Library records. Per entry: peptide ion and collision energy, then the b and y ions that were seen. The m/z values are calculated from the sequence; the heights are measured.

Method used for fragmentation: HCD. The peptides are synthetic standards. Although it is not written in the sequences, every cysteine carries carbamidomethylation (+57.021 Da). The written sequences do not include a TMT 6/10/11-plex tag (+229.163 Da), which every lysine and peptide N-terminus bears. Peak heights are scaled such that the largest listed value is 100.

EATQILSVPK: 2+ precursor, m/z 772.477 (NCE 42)
359.213 37 b1
376.276 18 y1
430.250 23 b2
473.328 100 y2
531.298 18 b3
572.397 5 y3
659.356 34 b4
772.440 18 b5
885.524 10 b6
972.556 7 b7

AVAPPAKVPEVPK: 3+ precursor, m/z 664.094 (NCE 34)
301.207 38 b1
376.276 8 y1
399.750 3 y5 2+
400.276 48 b2
471.313 69 b3
473.328 87 y2
547.360 82 b7 2+
568.366 4 b4
572.397 14 y3
596.895 100 b8 2+
627.913 5 y7 2+
663.431 4 y8 2+
701.440 2 y4
709.942 16 b10 2+
711.958 6 y9 2+
736.456 2 b6
759.476 11 b11 2+
760.484 42 y10 2+
796.003 11 y11 2+
798.492 40 y5
845.537 5 y12 2+
897.561 5 y6

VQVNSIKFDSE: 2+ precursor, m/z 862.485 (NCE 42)
235.092 2 y2
329.239 77 b1
457.297 100 b2
556.366 31 b3
614.395 12 b7 2+
670.409 44 b4
745.443 23 b9 2+
757.441 55 b5
788.959 2 b10 2+
854.446 33 y5
870.525 22 b6
967.530 11 y6
1054.562 11 y7
1168.605 14 y8
1267.673 7 y9
1395.732 5 y10

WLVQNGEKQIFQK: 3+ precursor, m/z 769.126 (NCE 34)
376.276 100 y1
416.250 40 b1
504.334 20 y2
529.334 40 b2
625.405 20 y6 2+
628.402 40 b3
651.403 40 y3
707.416 20 b8 2+
718.437 20 y8 2+
771.446 100 b9 2+
775.459 20 y9 2+
827.988 20 b10 2+
839.488 40 y10 2+
889.022 20 y11 2+
945.564 40 y12 2+

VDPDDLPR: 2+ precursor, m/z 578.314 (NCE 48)
175.119 81 y1
272.172 42 y2
329.239 29 b1
385.256 85 y3
444.266 100 b2
500.283 34 y4
541.318 4 b3
656.345 17 b4
712.362 46 y6
771.372 36 b5

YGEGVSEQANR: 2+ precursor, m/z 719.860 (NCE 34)
175.119 100 y1
393.234 100 b1
488.258 100 y4
579.298 100 b3
636.319 33 b4
704.332 33 y6
735.387 100 b5
822.419 33 b6
860.422 67 y8
951.462 67 b7
1046.486 100 y10
1079.521 33 b8
1264.601 33 b10

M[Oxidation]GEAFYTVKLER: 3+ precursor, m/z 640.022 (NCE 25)
175.119 74 y1
304.162 3 y2
377.206 7 b1
417.246 3 y3
437.290 7 y5 2+
487.813 4 y6 2+
563.270 12 b3
569.345 4 y7 2+
678.398 30 y9 2+
751.410 16 b9 2+
771.430 29 y11 2+
774.503 4 y4
781.375 13 b5
807.952 10 b10 2+
872.473 100 b11 2+